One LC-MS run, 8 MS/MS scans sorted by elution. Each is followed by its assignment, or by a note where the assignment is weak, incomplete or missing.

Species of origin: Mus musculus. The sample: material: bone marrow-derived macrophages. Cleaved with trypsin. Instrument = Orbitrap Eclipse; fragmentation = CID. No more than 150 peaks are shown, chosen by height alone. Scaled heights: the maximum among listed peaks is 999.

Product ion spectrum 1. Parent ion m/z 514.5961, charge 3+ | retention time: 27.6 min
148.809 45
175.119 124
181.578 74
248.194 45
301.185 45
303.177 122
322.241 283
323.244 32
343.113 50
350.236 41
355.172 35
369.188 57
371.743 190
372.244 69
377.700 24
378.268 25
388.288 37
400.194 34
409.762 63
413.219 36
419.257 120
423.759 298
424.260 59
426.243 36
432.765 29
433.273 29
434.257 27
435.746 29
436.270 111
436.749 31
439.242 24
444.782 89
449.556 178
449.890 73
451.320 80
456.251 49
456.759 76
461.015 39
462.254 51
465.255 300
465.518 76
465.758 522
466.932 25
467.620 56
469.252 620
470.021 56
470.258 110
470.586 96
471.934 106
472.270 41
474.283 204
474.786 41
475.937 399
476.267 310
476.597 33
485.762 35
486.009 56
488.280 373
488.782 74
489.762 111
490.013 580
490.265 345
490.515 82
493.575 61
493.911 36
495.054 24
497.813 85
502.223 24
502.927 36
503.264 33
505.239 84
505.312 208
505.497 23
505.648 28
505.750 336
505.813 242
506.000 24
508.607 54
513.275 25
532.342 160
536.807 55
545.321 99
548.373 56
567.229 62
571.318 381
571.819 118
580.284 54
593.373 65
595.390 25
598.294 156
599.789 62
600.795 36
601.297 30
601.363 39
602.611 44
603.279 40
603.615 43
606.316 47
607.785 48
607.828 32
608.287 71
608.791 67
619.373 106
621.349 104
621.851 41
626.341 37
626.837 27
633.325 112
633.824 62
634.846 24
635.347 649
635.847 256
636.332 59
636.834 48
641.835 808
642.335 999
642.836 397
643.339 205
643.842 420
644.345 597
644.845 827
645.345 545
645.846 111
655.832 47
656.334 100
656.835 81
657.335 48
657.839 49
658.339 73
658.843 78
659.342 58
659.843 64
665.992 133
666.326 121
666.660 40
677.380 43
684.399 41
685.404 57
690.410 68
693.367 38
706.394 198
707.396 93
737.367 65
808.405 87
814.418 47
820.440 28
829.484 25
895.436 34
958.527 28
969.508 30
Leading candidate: (tmtpro)-NLSAREPS(ph)QR
Estimated confidence: near certain, 99%
Labelled peaks: 175.119 [y1 +R]; 303.177 [y2 +Q]; 567.229 [y4 +PS(ph)]; 419.257 [b1 +(tmtpro)-N]; 532.342 [b2 +L]; 619.373 [b3 +S]; 690.410 [b4 +A]; 423.759 [b5++ +R]; 488.280 [b6++ +E]; 536.807 [b7++ +P]; 469.252 [y4-H3PO4]; 598.294 [y5-H3PO4]; 377.700 [y6-H3PO4++]; 413.219 [y7-H3PO4++]; 601.363 [b3-H2O]; 829.484 [b5-NH3]; 958.527 [b6-NH3]; 571.318 [b8-H3PO4++]; 635.347 [b9-H3PO4++]; 424.260 [b5++ isotope]; 470.258 [y4-H3PO4 isotope]; 488.782 [b6++ isotope]; 571.819 [b8-H3PO4++ isotope]; 635.847 [b9-H3PO4++ isotope]

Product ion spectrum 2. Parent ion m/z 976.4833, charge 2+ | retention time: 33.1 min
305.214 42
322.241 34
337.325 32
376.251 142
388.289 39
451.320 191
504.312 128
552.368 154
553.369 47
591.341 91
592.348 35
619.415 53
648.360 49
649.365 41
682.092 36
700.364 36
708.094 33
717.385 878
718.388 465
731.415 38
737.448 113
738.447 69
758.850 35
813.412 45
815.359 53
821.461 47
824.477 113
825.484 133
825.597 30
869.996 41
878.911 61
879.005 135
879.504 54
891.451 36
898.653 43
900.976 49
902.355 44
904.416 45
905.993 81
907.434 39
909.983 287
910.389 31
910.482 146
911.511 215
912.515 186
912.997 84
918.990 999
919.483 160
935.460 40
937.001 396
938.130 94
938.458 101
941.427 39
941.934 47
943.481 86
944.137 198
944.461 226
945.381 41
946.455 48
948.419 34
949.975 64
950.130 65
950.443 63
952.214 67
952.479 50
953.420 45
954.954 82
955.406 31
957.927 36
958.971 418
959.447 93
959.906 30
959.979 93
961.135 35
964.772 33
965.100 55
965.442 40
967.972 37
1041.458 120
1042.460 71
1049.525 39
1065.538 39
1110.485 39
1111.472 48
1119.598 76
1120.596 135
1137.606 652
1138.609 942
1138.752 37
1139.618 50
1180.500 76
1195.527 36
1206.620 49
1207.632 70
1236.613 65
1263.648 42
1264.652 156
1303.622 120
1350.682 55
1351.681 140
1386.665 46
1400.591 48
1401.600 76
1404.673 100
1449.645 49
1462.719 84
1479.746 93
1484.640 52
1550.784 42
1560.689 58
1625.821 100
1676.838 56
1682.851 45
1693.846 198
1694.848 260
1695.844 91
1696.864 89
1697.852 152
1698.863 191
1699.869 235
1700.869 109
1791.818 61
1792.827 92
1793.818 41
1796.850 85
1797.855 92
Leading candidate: (tmtpro)-AQSGS(ph)PESSGQTK(tmtpro)
Estimated confidence: near certain, 99%
Labelled peaks: 451.320 [y1 +K(tmtpro)]; 552.368 [y2 +T]; 737.448 [y4 +GQ]; 824.477 [y5 +S]; 911.511 [y6 +S]; 1137.606 [y8 +PE]; 376.251 [b1 +(tmtpro)-A]; 504.312 [b2 +Q]; 591.341 [b3 +S]; 648.360 [b4 +G]; 815.359 [b5 +S(ph)]; 1041.458 [b7 +PE]; 1400.591 [b11]; 1119.598 [y8-H2O]; 1206.620 [y9-H3PO4]; 1263.648 [y10-H3PO4]; 1350.682 [y11-H3PO4]; 717.385 [b5-H3PO4]; 943.481 [b7-H3PO4]; 1110.485 [b8-H2O]; 1111.472 [b8-NH3]; 967.972 [precursor-NH3++]; 305.214 [tag ion]; 553.369 [y2 isotope]; 592.348 [b3 isotope]; 649.365 [b4 isotope]; 718.388 [b5-H3PO4 isotope]; 738.447 [y4 isotope]; 912.515 [y6 isotope]; 1042.460 [b7 isotope]; 1207.632 [y9-H3PO4 isotope]; 1401.600 [b11 isotope]

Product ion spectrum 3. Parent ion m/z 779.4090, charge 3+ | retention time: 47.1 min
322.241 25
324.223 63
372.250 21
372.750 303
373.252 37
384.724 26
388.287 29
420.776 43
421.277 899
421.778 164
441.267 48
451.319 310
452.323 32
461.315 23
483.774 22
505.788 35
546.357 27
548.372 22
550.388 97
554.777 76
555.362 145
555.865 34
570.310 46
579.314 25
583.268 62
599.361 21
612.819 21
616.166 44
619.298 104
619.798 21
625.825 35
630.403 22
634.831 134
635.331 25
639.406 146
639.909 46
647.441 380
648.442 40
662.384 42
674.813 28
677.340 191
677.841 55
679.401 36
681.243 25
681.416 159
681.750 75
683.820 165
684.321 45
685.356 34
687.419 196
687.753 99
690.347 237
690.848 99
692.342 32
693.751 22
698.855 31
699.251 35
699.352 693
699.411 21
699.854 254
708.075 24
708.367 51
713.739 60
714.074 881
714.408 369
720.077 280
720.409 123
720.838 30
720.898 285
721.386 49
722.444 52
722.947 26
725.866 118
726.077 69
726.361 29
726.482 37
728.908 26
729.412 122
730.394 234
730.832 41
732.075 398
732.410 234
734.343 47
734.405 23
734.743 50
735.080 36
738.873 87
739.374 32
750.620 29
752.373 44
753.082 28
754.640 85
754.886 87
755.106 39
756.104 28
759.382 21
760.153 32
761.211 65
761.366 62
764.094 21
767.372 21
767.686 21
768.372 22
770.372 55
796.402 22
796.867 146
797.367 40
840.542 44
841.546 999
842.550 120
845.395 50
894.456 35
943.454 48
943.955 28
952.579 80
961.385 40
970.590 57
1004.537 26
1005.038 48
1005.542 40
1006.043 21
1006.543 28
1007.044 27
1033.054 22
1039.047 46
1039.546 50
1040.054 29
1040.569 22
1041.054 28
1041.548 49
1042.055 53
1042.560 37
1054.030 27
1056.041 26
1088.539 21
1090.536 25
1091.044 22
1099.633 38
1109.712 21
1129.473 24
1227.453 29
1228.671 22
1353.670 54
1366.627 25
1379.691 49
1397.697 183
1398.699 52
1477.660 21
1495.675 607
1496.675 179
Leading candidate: (tmtpro)-RHT(ph)SLEEEEPPPVK(tmtpro)
Estimated confidence: toss-up, 55%
Other candidates: (tmtpro)-RHTS(ph)LEEEEPPPVK(tmtpro) [toss-up, 45%]
The doubt is over which residue is modified.
Labelled peaks under the best match: 451.319 [y1 +K(tmtpro)]; 550.388 [y2 +V]; 647.441 [y3 +P]; 324.223 [y3++]; 372.750 [y4++ +P]; 841.546 [y5 +P]; 421.277 [y5++]; 970.590 [y6 +E]; 1099.633 [y7 +E]; 1228.671 [y8 +E]; 461.315 [b1 +(tmtpro)-R]; 554.777 [b6++]; 619.298 [b7++ +E]; 1366.627 [b8 +E]; 683.820 [b8++]; 1495.675 [b9 +E]; 796.867 [b10++ +P]; 845.395 [b11++ +P]; 943.454 [b13++ +PV]; 726.482 [y4-H2O]; 952.579 [y6-H2O]; 681.416 [b3-H3PO4]; 384.724 [b4-H3PO4++]; 441.267 [b5-H3PO4++]; 1090.536 [b6-H2O]; 505.788 [b6-H3PO4++]; 570.310 [b7-H3PO4++]; 634.831 [b8-H3PO4++]; 674.813 [b8-H2O++]; 1397.697 [b9-H3PO4]; 1477.660 [b9-H2O]; 699.352 [b9-H3PO4++]; 796.402 [b11-H3PO4++]; 373.252 [y4++ isotope]; 421.778 [y5++ isotope]; 452.323 [y1 isotope]; 619.798 [b7++ isotope]; 635.331 [b8-H3PO4++ isotope]; 648.442 [y3 isotope]; 684.321 [b8++ isotope]; 699.854 [b9-H3PO4++ isotope]; 797.367 [b10++ isotope]; 842.550 [y5 isotope]; 943.955 [b13++ isotope]; 1398.699 [b9-H3PO4 isotope]; 1496.675 [b9 isotope]

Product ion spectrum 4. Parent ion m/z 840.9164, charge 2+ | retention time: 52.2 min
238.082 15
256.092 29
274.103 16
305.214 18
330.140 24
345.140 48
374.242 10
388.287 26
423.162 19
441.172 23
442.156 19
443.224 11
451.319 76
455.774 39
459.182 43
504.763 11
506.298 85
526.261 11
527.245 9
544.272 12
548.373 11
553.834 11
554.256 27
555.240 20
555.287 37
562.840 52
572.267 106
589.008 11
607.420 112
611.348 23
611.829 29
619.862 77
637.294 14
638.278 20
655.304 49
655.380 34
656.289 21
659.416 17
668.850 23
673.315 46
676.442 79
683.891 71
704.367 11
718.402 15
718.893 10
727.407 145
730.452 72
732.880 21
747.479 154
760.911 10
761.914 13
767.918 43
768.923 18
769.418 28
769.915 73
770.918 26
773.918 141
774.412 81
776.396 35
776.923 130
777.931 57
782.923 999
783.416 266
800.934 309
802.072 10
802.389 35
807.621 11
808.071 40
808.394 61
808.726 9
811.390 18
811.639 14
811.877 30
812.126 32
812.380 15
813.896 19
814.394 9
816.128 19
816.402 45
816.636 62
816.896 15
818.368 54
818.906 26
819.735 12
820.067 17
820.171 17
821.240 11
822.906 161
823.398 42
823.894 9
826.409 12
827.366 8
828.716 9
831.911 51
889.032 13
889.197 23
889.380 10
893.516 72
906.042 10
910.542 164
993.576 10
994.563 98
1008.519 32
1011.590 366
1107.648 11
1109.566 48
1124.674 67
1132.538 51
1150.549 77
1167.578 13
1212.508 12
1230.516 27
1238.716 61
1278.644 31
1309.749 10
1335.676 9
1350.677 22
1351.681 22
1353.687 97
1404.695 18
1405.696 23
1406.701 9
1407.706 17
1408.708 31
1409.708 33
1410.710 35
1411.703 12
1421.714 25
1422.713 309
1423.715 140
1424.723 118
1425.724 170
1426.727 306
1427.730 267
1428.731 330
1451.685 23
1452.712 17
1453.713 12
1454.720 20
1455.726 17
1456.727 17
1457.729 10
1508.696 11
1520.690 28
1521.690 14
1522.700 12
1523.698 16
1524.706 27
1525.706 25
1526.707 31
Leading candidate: (ac)-SSGANITYAS(ph)RK(tmtpro)
Estimated confidence: near certain, 99%
Labelled peaks: 451.319 [y1 +K(tmtpro)]; 607.420 [y2 +R]; 1008.519 [y5 +YAS(ph)]; 1109.566 [y6 +T]; 555.287 [y6++]; 611.829 [y7++ +I]; 668.850 [y8++ +N]; 704.367 [y9++ +A]; 732.880 [y10++ +G]; 776.396 [y11++ +S]; 274.103 [b3 +(ac)-SSG]; 345.140 [b4 +A]; 459.182 [b5 +N]; 572.267 [b6 +I]; 673.315 [b7 +T]; 1230.516 [b11]; 676.442 [y3-H3PO4]; 747.479 [y4-H3PO4]; 910.542 [y5-H3PO4]; 1011.590 [y6-H3PO4]; 506.298 [y6-H3PO4++]; 1124.674 [y7-H3PO4]; 562.840 [y7-H3PO4++]; 1238.716 [y8-H3PO4]; 619.862 [y8-H3PO4++]; 1309.749 [y9-H3PO4]; 655.380 [y9-H3PO4++]; 683.891 [y10-H3PO4++]; 727.407 [y11-H3PO4++]; 256.092 [b3-H2O]; 441.172 [b5-H2O]; 442.156 [b5-NH3]; 554.256 [b6-H2O]; 555.240 [b6-NH3]; 655.304 [b7-H2O]; 656.289 [b7-NH3]; 818.368 [b8-H2O]; 1132.538 [b11-H3PO4]; 1212.508 [b11-H2O]; 544.272 [a6]; 831.911 [precursor-H2O++]; 330.140 [SGAN internal]; 305.214 [tag ion]

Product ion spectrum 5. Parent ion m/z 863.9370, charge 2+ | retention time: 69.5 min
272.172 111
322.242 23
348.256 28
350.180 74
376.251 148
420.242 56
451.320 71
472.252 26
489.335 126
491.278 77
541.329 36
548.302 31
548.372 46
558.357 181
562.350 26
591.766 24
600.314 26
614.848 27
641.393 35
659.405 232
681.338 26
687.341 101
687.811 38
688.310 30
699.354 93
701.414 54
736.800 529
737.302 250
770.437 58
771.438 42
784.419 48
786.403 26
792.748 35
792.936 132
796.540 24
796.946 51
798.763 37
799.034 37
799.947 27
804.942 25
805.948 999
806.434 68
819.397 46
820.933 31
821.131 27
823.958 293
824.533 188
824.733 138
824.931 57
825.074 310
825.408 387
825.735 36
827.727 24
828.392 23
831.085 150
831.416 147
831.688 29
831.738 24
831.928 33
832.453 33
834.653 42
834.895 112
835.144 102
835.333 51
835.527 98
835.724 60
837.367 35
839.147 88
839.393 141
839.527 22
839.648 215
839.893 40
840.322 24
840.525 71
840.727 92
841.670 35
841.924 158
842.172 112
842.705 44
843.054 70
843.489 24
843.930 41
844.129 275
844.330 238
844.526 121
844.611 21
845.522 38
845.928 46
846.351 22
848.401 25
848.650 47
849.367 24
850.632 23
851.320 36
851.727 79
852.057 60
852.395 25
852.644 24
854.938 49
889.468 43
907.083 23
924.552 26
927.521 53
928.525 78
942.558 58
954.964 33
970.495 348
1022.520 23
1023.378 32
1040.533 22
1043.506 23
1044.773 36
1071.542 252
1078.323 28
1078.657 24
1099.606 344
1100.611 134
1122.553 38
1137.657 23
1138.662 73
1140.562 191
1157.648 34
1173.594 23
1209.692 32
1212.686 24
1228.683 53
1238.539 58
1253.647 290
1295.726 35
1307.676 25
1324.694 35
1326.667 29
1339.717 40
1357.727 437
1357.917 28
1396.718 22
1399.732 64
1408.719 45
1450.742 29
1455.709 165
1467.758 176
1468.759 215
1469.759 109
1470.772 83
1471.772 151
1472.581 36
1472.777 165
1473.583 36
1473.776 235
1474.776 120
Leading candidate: (tmtpro)-ALS(ph)TPSVSQAEPR
Estimated confidence: near certain, 98%
Labelled peaks: 272.172 [y2 +PR]; 472.252 [y4 +AE]; 600.314 [y5 +Q]; 687.341 [y6 +S]; 786.403 [y7 +V]; 970.495 [y9 +PS]; 1071.542 [y10 +T]; 1238.539 [y11 +S(ph)]; 376.251 [b1 +(tmtpro)-A]; 489.335 [b2 +L]; 1040.533 [b7]; 1326.667 [b10 +SQA]; 1455.709 [b11 +E]; 1140.562 [y11-H3PO4]; 1253.647 [y12-H3PO4]; 558.357 [b3-H3PO4]; 659.405 [b4-H3PO4]; 843.489 [b6-H3PO4]; 942.558 [b7-H3PO4]; 1022.520 [b7-H2O]; 1157.648 [b9-H3PO4]; 1228.683 [b10-H3PO4]; 1357.727 [b11-H3PO4]; 348.256 [a1]; 854.938 [precursor-H2O++]

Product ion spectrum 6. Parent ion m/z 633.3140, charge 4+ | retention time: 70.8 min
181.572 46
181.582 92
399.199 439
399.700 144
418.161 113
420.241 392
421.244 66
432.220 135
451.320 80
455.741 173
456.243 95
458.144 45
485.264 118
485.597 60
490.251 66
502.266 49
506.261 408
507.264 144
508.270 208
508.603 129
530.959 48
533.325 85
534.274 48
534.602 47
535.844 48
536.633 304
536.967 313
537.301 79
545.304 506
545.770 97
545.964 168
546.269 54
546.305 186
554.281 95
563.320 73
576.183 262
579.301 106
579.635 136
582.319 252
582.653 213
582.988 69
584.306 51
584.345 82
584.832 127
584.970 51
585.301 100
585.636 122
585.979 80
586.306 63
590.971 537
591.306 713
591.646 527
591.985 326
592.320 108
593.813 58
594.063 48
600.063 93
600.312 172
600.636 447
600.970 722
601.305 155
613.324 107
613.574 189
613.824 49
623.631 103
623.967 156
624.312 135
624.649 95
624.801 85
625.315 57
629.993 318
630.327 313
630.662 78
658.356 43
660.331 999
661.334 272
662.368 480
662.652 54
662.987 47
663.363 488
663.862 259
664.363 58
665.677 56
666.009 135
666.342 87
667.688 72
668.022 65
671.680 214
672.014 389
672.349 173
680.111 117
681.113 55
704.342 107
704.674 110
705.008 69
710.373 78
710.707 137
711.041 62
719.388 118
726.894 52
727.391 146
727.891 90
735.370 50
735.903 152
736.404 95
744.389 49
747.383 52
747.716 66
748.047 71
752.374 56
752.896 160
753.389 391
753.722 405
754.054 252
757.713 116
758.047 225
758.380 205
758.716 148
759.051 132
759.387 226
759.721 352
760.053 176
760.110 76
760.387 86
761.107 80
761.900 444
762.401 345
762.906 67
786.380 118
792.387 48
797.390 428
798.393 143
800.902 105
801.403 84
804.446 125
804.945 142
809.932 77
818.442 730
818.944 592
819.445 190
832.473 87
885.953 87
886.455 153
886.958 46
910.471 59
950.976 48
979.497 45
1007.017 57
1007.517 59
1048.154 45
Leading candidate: (tmtpro)-DLEGLHRAEQS(ph)LHDLQER
Estimated confidence: near certain, 99%
Labelled peaks: 432.220 [y3 +QER]; 545.304 [y4 +L]; 660.331 [y5 +D]; 797.390 [y6 +H]; 399.199 [y6++]; 910.471 [y7 +L]; 455.741 [y7++]; 623.631 [y15+++]; 704.342 [y17+++ +LE]; 420.241 [b1 +(tmtpro)-D]; 533.325 [b2 +L]; 662.368 [b3 +E]; 719.388 [b4 +G]; 832.473 [b5 +L]; 563.320 [b7++ +HR]; 663.363 [b9++ +AE]; 727.391 [b10++ +Q]; 624.312 [b13+++ +S(ph)LH]; 662.652 [b14+++ +D]; 979.497 [y8-H3PO4]; 490.251 [y8-H3PO4++]; 554.281 [y9-H3PO4++]; 800.902 [y13-H3PO4++]; 885.953 [y15-H3PO4++]; 1007.017 [y17-H3PO4++]; 761.900 [b11-H3PO4++]; 818.442 [b12-H3PO4++]; 399.700 [y6++ isotope]; 421.244 [b1 isotope]; 456.243 [y7++ isotope]; 623.967 [y15+++ isotope]; 624.649 [b13+++ isotope]; 661.334 [y5 isotope]; 662.987 [b14+++ isotope]; 663.862 [b9++ isotope]; 664.363 [b9++ 2nd isotope]; 704.674 [y17+++ isotope]; 705.008 [y17+++ 2nd isotope]; 727.891 [b10++ isotope]; 762.401 [b11-H3PO4++ isotope]; 762.906 [b11-H3PO4++ 2nd isotope]; 798.393 [y6 isotope]; 801.403 [y13-H3PO4++ isotope]; 818.944 [b12-H3PO4++ isotope]; 819.445 [b12-H3PO4++ 2nd isotope]; 886.455 [y15-H3PO4++ isotope]; 886.958 [y15-H3PO4++ 2nd isotope]; 1007.517 [y17-H3PO4++ isotope]

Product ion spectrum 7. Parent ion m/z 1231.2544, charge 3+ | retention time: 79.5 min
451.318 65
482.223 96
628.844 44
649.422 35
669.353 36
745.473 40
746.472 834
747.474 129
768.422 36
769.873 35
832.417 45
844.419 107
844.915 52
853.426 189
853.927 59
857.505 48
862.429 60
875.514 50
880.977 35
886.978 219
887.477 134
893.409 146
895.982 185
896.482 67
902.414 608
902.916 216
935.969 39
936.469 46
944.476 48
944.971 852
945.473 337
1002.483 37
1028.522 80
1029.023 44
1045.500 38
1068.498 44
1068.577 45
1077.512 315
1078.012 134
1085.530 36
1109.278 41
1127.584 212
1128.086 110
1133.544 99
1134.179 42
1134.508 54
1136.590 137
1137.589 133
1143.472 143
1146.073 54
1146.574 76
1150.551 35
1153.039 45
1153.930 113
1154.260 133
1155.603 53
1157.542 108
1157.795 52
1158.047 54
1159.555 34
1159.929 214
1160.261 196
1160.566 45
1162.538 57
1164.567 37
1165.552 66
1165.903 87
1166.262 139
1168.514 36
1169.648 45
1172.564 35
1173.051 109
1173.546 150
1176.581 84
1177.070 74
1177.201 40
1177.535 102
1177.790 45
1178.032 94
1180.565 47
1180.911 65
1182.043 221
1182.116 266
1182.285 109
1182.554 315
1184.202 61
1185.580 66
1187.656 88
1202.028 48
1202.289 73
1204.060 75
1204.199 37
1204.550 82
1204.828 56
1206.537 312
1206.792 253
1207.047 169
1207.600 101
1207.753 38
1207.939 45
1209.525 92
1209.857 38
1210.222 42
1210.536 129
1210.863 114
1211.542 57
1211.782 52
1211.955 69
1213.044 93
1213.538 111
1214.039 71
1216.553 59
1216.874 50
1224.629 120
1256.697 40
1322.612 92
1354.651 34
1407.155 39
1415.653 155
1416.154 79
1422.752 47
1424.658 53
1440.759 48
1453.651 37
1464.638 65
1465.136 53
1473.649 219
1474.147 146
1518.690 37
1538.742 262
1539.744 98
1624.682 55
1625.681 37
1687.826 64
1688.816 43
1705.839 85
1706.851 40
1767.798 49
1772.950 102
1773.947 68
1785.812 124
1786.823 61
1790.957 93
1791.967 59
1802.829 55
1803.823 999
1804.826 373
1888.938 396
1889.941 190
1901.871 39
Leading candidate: (tmtpro)-YGGSVGSRSS(ph)PPATDPGPVPSS(ph)PSQEPPTK(tmtpro)
Estimated confidence: likely, 80%
Other candidates: (tmtpro)-YGGSVGSRSS(ph)PPATDPGPVPS(ph)SPSQEPPTK(tmtpro) [long shot, 5%]
The doubt is over which residue is modified.
Labelled peaks under the best match: 451.318 [y1 +K(tmtpro)]; 649.422 [y3 +PT]; 746.472 [y4 +P]; 875.514 [y5 +E]; 1187.656 [y8 +PSQ]; 1354.651 [y9 +S(ph)]; 1538.742 [y11 +PS]; 769.873 [y11++]; 1888.938 [y15]; 944.971 [y15++]; 1002.483 [y16++ +D]; 1185.580 [y20++]; 669.353 [b4]; 768.422 [b5 +V]; 1068.577 [b8 +GSR]; 1155.603 [b9 +S]; 1322.612 [b10 +S(ph)]; 1803.823 [b15]; 902.414 [b15++]; 1077.512 [b19++]; 1473.649 [b26++]; 857.505 [y5-H2O]; 1169.648 [y8-H2O]; 628.844 [y9-H3PO4++]; 1424.658 [y10-NH3]; 1440.759 [y11-H3PO4]; 1790.957 [y15-H3PO4]; 895.982 [y15-H3PO4++]; 935.969 [y15-H2O++]; 1136.590 [y20-H3PO4++]; 1176.581 [y20-H2O++]; 1224.629 [b10-H3PO4]; 1705.839 [b15-H3PO4]; 1785.812 [b15-H2O]; 853.426 [b15-H3PO4++]; 893.409 [b15-H2O++]; 1028.522 [b19-H3PO4++]; 1068.498 [b19-H2O++]; 1204.060 [b22-H3PO4++]; 1464.638 [b26-H2O++]; 482.223 [PPATD internal]; 747.474 [y4 isotope]; 853.927 [b15-H3PO4++ isotope]; 896.482 [y15-H3PO4++ isotope]; 902.916 [b15++ isotope]; 936.469 [y15-H2O++ isotope]; 945.473 [y15++ isotope]; 1029.023 [b19-H3PO4++ isotope]; 1078.012 [b19++ isotope]; 1465.136 [b26-H2O++ isotope]; 1474.147 [b26++ isotope]; 1539.744 [y11 isotope]; 1706.851 [b15-H3PO4 isotope]; 1786.823 [b15-H2O isotope]; 1791.967 [y15-H3PO4 isotope]; 1804.826 [b15 isotope]; 1889.941 [y15 isotope]

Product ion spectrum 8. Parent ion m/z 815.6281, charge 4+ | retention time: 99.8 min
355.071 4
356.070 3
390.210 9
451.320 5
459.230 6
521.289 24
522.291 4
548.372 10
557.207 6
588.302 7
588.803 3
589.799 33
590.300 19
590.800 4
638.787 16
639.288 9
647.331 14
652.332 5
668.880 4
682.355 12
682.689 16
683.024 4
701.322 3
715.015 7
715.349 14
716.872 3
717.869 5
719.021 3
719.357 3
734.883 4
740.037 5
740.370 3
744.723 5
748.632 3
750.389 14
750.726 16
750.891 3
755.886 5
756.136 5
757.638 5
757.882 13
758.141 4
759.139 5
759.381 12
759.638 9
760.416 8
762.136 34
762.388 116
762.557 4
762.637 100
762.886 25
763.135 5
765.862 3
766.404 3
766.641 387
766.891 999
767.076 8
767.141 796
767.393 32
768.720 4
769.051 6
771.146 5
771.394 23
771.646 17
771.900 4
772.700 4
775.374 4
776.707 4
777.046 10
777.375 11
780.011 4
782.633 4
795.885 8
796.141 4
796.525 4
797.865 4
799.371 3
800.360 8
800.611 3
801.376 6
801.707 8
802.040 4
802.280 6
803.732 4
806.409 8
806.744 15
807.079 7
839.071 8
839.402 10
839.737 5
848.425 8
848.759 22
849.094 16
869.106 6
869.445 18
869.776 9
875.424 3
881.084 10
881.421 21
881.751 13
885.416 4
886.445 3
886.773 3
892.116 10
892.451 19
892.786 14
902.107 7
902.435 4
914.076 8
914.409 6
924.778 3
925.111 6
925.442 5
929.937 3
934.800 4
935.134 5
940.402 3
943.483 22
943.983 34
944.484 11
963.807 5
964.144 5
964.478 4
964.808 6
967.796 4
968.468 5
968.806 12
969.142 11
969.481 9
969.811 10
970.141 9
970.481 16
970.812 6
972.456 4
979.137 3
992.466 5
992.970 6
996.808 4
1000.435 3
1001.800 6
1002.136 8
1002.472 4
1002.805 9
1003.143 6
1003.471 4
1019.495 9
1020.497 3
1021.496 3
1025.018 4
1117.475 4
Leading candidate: (tmtpro)-TDGS(ph)ISGDRQPVTVADYISRAESQS(ph)R
Estimated confidence: long shot, 15%
Other candidates: (tmtpro)-TDGS(ph)ISGDRQPVTVADYISRAES(ph)QSR [long shot, 15%]; (tmtpro)-TDGS(ph)ISGDRQPVTVADYIS(ph)RAESQSR [long shot, 10%]; (tmtpro)-TDGSIS(ph)GDRQPVTVADYISRAESQS(ph)R [long shot, 5%]
The doubt is over which residue is modified.
Labelled peaks under the best match: 557.207 [y4]; 1000.435 [y8]; 638.787 [y10++ +YI]; 881.421 [y15++]; 929.937 [y16++ +P]; 715.015 [y18+++ +RQ]; 801.376 [y21+++ +SGD]; 839.071 [y22+++ +I]; 521.289 [b2 +(tmtpro)-TD]; 1117.475 [b8]; 701.322 [b10++ +RQ]; 799.371 [b12++ +PV]; 992.466 [b16++]; 459.230 [y4-H3PO4]; 589.799 [y10-H3PO4++]; 647.331 [b4-H3PO4]; 760.416 [b5-H3PO4]; 1019.495 [b8-H3PO4]; 588.302 [b9-H3PO4++]; 652.332 [b10-H3PO4++]; 750.389 [b12-H3PO4++]; 943.483 [b16-H3PO4++]; 1025.018 [b17-H3PO4++]; 522.291 [b2 isotope]; 588.803 [b9-H3PO4++ isotope]; 590.300 [y10-H3PO4++ isotope]; 590.800 [y10-H3PO4++ 2nd isotope]; 639.288 [y10++ isotope]; 715.349 [y18+++ isotope]; 750.891 [b12-H3PO4++ isotope]; 801.707 [y21+++ isotope]; 802.040 [y21+++ 2nd isotope]; 839.402 [y22+++ isotope]; 839.737 [y22+++ 2nd isotope]; 943.983 [b16-H3PO4++ isotope]; 944.484 [b16-H3PO4++ 2nd isotope]; 992.970 [b16++ isotope]; 1020.497 [b8-H3PO4 isotope]; 1021.496 [b8-H3PO4 2nd isotope]